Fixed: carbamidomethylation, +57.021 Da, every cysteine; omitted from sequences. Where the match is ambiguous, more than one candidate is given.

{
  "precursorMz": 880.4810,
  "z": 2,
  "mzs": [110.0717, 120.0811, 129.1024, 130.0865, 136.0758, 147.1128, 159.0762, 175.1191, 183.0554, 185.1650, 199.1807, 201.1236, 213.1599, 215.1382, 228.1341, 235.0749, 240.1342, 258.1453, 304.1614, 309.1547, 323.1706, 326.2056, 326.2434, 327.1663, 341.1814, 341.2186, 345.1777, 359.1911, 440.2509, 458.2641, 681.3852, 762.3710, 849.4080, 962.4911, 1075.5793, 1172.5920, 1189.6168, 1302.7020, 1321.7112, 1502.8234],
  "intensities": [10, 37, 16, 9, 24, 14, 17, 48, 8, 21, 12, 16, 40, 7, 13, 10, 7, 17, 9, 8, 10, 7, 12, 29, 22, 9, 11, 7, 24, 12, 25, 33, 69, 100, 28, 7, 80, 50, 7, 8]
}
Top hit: SAVSLLNILSGSNSLER
Reliability: 99%
Modifications: none; Chemical formula: C74H130N22O27; Calculated monoisotopic mass: 1758.9476 Da; Explained intensity: 66%; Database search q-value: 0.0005; Measured neutral mass: 1758.947 Da; Stretches of unproven order: S1-A2, G11-L15
Fragment annotation: y9 962.4911, y11 1189.6168, y8 849.4080, y12 1302.7020, y1 175.1191, y7 762.3710, b4-H2O 327.1663, y10 1075.5793, b5-H2O 440.2509, b2 159.0762, b3 258.1453, int SL 201.1236, int LN 228.1341, b5 458.2641, b4 345.1777, int LLN 341.2186, y2 304.1614, y14 1502.8234, y11-NH3 1172.5920, b3-H2O 240.1342

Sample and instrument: The study's record names Spodoptera frugiperda and Trichoplusia ni. Experimental condition: strain: Sf21; material: cells; extract: tryptic peptides, high pH reversed-phase prefractionated; method: MaxQuant Andromeda peak list, HCD FTMS. Digestion was done with trypsin. Note that fragments of known charge are reported as if singly charged.